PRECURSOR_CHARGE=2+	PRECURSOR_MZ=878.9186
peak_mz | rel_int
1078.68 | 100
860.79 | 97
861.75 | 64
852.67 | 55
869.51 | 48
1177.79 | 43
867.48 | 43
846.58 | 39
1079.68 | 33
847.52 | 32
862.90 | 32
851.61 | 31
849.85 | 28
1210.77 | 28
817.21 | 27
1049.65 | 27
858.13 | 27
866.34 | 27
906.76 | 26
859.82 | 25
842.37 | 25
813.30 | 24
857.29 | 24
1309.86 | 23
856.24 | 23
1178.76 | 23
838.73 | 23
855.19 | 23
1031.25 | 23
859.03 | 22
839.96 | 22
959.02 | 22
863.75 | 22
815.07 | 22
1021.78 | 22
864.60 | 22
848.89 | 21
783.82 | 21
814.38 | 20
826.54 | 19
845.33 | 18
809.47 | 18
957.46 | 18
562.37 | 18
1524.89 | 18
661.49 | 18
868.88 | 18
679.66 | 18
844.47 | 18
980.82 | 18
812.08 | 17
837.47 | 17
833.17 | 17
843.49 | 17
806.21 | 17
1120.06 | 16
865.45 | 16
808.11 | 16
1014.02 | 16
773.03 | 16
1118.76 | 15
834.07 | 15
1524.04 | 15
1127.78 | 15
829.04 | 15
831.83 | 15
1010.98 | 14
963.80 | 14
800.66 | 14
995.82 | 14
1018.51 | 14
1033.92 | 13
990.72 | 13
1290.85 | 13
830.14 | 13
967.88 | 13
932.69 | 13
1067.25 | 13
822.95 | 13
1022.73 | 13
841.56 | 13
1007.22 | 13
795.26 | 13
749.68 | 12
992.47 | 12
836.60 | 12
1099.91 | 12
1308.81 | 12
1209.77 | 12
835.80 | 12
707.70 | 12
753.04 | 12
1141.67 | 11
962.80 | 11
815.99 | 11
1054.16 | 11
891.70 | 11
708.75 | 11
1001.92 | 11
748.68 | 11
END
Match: DYSTIVGDGSTQEAVSK
Est. probability: 99%
Modified residues: none
Theoretical neutral mass: 1755.8163 Da
Mass error: +3.6 ppm
Intensity explained: 19%
Bonds covered: 5 of 16
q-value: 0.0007
Precursor neutral mass: 1755.823 Da
Residues the ladder does not order: D1-T4, G9-K17
Ions assigned: 906.76 (y9); 1021.78 (y10); 1078.68 (y11); 1177.79 (y12); 1290.85 (y13); 679.66 (b6); 851.61 (b8); 562.37 (b5-H2O); 661.49 (b6-H2O or y6); 869.51 (p-H2O++); 1022.73 (y10 13C); 1079.68 (y11 13C); 1178.76 (y12 13C)

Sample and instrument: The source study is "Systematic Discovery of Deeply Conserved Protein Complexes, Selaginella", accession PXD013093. The sample analysed here came from Selaginella moellendorffii. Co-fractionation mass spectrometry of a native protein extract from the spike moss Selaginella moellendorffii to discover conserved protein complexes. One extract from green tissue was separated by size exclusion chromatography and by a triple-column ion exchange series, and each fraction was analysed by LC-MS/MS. Sample conditions: run type: fraction series; material: green tissue; extract: native protein extract, size exclusion chromatography; fraction: SEC fraction 26. enzyme=trypsin. MS/MS acquired on Orbitrap Fusion Lumos. Fragment m/z values are accurate only to about 0.5.